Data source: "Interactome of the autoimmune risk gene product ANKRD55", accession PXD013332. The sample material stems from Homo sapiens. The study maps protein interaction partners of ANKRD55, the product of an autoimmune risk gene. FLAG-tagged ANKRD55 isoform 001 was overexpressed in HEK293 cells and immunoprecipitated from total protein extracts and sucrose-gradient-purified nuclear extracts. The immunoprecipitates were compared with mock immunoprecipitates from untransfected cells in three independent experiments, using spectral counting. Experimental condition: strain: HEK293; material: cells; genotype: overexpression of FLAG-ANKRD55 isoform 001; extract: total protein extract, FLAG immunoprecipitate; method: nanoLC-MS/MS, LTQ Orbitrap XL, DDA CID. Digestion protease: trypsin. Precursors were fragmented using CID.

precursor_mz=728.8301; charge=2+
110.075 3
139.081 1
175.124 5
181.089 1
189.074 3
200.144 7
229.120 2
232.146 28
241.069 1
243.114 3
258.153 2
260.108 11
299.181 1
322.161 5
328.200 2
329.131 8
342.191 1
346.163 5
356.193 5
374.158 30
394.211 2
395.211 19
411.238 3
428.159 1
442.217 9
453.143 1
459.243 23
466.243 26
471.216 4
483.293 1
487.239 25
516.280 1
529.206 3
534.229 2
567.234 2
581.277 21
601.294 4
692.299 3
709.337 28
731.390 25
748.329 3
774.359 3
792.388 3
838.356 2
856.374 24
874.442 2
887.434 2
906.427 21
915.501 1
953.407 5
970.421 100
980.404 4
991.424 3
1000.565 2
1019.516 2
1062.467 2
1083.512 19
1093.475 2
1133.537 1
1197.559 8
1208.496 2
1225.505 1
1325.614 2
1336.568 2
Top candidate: MGANINM[Oxidation]QDAYGR
Certainty: 0.99
Modified residues: oxidation on M7; Calculated mass: 1455.6235 Da; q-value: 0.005; Protein: Ankyrin repeat domain-containing protein 55 (ANKRD55, Q3KP44); Residues: 83-95; Residues the ladder does not order: none
Interpreted peaks:
970.42: y8
374.16: b4
232.15: y2
709.34: y6
466.24: y4
487.24: b5
856.37: y7
459.24: a5
581.28: y5
1083.51: y9
395.21: y3
260.11: b3
1197.56: y10
175.12: y1
953.41: y8-NH3
346.16: y6-H2O++
601.29: b6
243.11: GAN internal
189.07: b2
692.30: y6-NH3
748.33: b7
991.42: b9
1062.47: b10
1208.50: b11-NH3
1325.61: y12
838.36: y7-H2O
1225.51: b11